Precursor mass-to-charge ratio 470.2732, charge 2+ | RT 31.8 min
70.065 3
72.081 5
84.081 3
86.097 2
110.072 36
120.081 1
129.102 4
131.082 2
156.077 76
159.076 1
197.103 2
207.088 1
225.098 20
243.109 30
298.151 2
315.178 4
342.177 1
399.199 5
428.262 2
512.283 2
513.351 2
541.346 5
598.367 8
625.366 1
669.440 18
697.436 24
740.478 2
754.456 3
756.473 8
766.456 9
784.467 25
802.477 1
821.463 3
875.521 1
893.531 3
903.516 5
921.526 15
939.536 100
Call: SARIIGVSH
Match confidence: very strong, 99%
Also possible: none close
Molecular formula: C40H70N14O12
Theoretical neutral mass: 938.5298 Da
Mass error: +2.2 ppm
Share of listed intensity explained: 90%
Species: Homo sapiens
Residues the ladder does not order: S1-A2
Explained peaks: 72.081 (imm V), 86.097 (imm L/I), 110.072 (imm H), 131.082 (a2), 156.077 (y1), 159.076 (b2), 225.098 (y2-H2O), 243.109 (y2), 298.151 (b3-NH3), 315.178 (b3), 342.177 (y3), 399.199 (y4), 428.262 (b4), 512.283 (y5), 513.351 (a5), 541.346 (b5), 598.367 (b6), 625.366 (y6), 669.440 (a7), 697.436 (b7), 756.473 (a8), 766.456 (b8-H2O), 784.467 (b8), 939.536 (prec)

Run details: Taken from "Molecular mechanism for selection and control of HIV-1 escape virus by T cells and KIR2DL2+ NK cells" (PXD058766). Species in the dataset: Homo sapiens and Human immunodeficiency virus 1. Experimental condition: strain: CD4.221-C*12:02; material: B lymphoblastoid cells; treatment: HIV-1 NL4-3 PolV472A infection; genotype: virus Pol V472A mutant; time: 3 days post infection; extract: HLA class I peptides (W6/32 immunoprecipitation); fraction: even fraction pool. These are peptides measured without any protease digest. Source instrument: Q Exactive HF.